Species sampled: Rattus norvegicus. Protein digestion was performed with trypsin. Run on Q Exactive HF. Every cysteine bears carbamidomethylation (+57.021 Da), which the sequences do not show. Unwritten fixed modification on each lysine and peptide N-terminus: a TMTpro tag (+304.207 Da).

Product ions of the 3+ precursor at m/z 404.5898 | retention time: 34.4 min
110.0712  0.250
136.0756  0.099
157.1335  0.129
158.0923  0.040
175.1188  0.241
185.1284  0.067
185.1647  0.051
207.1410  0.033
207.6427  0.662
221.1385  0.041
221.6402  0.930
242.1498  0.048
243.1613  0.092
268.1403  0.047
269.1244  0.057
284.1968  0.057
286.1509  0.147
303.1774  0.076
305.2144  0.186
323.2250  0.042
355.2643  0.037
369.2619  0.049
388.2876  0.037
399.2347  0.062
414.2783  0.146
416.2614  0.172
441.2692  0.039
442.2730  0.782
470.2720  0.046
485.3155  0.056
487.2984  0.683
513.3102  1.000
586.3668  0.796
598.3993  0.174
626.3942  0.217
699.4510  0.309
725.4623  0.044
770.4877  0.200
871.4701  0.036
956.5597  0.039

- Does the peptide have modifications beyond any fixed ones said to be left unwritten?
  Modifications to report: none.

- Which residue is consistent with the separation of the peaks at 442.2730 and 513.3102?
  With a residue mass of 71.0371, alanine (A) matches the gap of 71.0372.

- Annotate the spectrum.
  175.1188 y1
303.1774 y2
416.2614 y3
487.2984 y4
586.3668 y5
699.4510 y6
770.4877 y7
442.2730 b1
221.6402 b1²⁺
513.3102 b2
626.3942 b3
725.4623 b4
158.0923 y1-NH3
286.1509 y2-NH3
399.2347 y3-NH3
470.2720 y4-NH3
414.2783 a1
485.3155 a2
598.3993 a3
157.1335 AL-CO internal
185.1284 AL internal
242.1498 LQ internal
284.1968 ALV internal
110.0712 Imm-H
305.2144 cleaved tag

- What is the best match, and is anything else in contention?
  HALVALQR (confidence 0.99)

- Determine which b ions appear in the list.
  b1, b2, b3 and b4.

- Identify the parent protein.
  cGMP-dependent 3',5'-cyclic phosphodiesterase (Pde2a, Q01062), residues 174 to 181.